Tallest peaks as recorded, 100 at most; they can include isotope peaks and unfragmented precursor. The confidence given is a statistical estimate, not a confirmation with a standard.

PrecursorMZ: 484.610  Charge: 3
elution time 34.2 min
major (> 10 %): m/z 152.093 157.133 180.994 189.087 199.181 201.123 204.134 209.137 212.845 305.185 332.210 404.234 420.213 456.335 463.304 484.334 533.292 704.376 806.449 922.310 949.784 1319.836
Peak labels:
| m/z | ion |
|---|---|
| 204.134 | y2 +GK |
| 305.185 | y3 +T |
| 420.213 | y4 +D |
| 533.292 | y5 +I |
| 463.304 | b4 |
| 806.449 | b7 +VED |
| 332.210 | b3-H2O |
| 209.137 | a2 |
Sequence: HVLIVEDIIDTGK
Certainty: 0.99
Alternative assignments: nothing close
Mods: none
Intensity explained: 41%
Backbone bonds with an ion: 6 of 12
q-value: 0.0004
Measured neutral mass: 1450.808 Da

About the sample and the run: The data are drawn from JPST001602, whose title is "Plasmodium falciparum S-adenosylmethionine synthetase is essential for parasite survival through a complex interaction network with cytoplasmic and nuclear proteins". Conditions of this sample: organism: Plasmodium falciparum; strain: NF54; extract: streptavidin pull-down of biotinylated proteins; method: nanoLC-MS/MS Orbitrap Exploris 480 DDA positive mode. The digestion used trypsin. These are HCD spectra.